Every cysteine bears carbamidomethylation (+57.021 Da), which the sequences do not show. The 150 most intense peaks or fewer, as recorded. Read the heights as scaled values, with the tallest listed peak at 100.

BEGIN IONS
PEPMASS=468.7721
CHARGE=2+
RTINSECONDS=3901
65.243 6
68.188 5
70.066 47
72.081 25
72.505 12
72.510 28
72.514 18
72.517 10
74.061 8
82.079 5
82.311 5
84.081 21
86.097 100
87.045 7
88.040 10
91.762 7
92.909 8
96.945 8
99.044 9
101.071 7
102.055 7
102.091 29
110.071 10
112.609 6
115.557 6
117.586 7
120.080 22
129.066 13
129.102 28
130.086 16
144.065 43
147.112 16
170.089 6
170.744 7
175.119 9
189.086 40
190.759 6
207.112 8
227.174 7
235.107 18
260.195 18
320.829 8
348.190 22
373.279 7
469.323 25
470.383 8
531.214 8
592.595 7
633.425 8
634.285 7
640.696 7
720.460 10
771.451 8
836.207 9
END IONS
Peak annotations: 147.112 y1 +K; 260.195 y2 +L; 373.279 y3 +I; 633.425 y5 +FL; 720.460 y6 +S; 129.102 y1-H2O; 130.086 y1-NH3; 88.040 a1; 189.086 a2; 348.190 int(SFL); 74.061 imm. T; 84.081 imm. K-NH3; 86.097 imm. L/I; 120.080 imm. F
Top hit: DTSFLILK (very high, 99%)
Theoretical neutral mass: 935.5328 Da | Bond coverage: 5 of 7 | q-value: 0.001 | Measured neutral mass: 935.530 Da | Residues whose order the peaks leave open: D1-T2, F4-L5

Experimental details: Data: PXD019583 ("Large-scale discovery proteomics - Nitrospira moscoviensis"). Sample: Nitrospira moscoviensis. The sample: run type: fraction series; strain: M-1; genome: NZ_CP011801.1; material: cells; medium: NOB mineral salts medium with nitrite; setting: membrane bioreactor, steady state; extract: soluble protein fraction, high pH reversed-phase fractionated; fraction: high pH fraction 5. The peptides come from proteins digested with trypsin. Acquired on Q Exactive.